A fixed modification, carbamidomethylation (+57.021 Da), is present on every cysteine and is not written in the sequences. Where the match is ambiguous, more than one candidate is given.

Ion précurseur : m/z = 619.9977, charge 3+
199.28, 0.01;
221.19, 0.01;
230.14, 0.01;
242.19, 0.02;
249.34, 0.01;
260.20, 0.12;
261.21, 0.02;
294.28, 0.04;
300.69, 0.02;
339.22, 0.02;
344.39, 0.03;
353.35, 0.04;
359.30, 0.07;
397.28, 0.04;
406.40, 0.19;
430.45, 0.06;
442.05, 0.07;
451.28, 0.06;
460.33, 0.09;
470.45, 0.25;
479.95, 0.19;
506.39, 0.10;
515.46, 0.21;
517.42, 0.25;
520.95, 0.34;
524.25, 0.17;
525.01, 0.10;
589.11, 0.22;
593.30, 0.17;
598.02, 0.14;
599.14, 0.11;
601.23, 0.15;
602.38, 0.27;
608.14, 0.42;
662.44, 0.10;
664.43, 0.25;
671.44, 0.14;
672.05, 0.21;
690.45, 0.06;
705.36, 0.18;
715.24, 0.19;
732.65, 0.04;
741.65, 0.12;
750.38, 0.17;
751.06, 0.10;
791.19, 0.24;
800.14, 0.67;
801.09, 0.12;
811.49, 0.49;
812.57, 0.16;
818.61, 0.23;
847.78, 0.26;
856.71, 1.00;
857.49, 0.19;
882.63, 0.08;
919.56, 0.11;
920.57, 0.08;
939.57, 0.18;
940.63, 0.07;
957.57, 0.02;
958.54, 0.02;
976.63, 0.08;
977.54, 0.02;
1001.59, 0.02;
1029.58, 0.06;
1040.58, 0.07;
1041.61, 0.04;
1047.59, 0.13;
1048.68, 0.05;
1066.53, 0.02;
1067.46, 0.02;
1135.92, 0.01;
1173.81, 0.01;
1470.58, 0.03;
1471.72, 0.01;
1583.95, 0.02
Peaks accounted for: 230.14 is b2 | 242.19 is y2-H2O | 260.20 is y2 | 353.35 is b6(2+) | 406.40 is y7(2+) | 430.45 is y4 | 442.05 is y8(2+) | 451.28 is b8-H2O(2+) | 460.33 is b8(2+) | 470.45 is y9(2+) | 479.95 is b9-H2O(2+) | 506.39 is b4 | 515.46 is b10-H2O(2+) | 517.42 is y5 | 520.95 is y10(2+) | 524.25 is b10(2+) | 589.11 is b11-H2O(2+) | 598.02 is b11(2+) | 662.44 is b12-H2O(2+) | 664.43 is y6 | 671.44 is b12(2+) | 705.36 is b6 | 715.24 is b13(2+) | 732.65 is y14-H2O(2+) | 741.65 is y14(2+) or b14-H2O(2+) | 750.38 is b14(2+) | 791.19 is b15-H2O(2+) | 800.14 is b15(2+) | 811.49 is y7 | 812.57 is y7 iso1 | 818.61 is b7 | 856.71 is b16(2+) | 882.63 is y8 | 919.56 is b8 | 920.57 is b8 iso1 | 939.57 is y9 | 940.63 is y9 iso1 | 976.63 is b9 | 977.54 is b9 iso1 | 1029.58 is b10-H2O | 1040.58 is y10 | 1041.61 is y10 iso1 | 1047.59 is b10 | 1048.68 is b10 iso1
Best hit: KTFEQALTGAFM(+15.99)SAVIK, probability 0.99
PTMs: oxidation on M12
Molecular formula: C84H136N20O25S
Precursor mass error: +0.3 ppm
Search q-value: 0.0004
Protein's organism: Homo sapiens
Order not shown by the fragments: K1-T2, F3-E4, Q5-A6

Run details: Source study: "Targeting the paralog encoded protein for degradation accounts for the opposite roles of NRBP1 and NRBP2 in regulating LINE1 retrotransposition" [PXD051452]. Sample: Homo sapiens. Recorded for this sample: strain: MCF-7; material: cells; extract: immunoprecipitate, in-gel trypsin digest. The peptides result from digestion with trypsin. Fragment m/z values are accurate only to about 0.5.